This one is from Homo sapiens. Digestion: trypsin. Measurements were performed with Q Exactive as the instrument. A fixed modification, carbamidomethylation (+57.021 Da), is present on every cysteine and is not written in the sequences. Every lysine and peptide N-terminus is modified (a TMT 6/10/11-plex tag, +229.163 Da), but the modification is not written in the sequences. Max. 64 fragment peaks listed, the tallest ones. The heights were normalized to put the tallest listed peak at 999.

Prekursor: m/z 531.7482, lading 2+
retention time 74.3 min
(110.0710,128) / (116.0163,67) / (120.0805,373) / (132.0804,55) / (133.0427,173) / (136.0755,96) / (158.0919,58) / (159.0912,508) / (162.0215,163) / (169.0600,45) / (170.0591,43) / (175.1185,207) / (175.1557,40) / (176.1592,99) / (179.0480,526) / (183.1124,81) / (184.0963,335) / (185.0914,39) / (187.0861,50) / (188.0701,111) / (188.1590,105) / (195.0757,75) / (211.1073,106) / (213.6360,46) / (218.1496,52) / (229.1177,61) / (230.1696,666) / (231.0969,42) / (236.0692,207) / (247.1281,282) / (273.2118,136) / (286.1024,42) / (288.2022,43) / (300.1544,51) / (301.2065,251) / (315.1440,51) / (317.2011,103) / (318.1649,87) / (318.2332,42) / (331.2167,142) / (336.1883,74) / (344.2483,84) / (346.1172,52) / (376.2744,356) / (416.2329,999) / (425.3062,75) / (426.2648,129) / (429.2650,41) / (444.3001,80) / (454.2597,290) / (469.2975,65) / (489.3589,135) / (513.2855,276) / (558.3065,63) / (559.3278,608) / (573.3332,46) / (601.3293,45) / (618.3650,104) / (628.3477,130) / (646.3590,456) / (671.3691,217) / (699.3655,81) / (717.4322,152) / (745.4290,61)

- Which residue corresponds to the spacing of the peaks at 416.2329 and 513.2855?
  Observed difference: 97.0526. Matching residue: proline (P). Residue mass: 97.0528.

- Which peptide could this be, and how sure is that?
  ADPWQGC
Conf.: secure
Also possible: none in contention

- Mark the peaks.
  * 133.0427 = immonium C(cam)
* 159.0912 = immonium W
* 179.0480 = y1
* 230.1696 = whole tag
* 236.0692 = y2
* 273.2118 = a1
* 301.2065 = b1
* 346.1172 = y3-H2O
* 416.2329 = b2
* 513.2855 = b3
* 671.3691 = a4
* 699.3655 = b4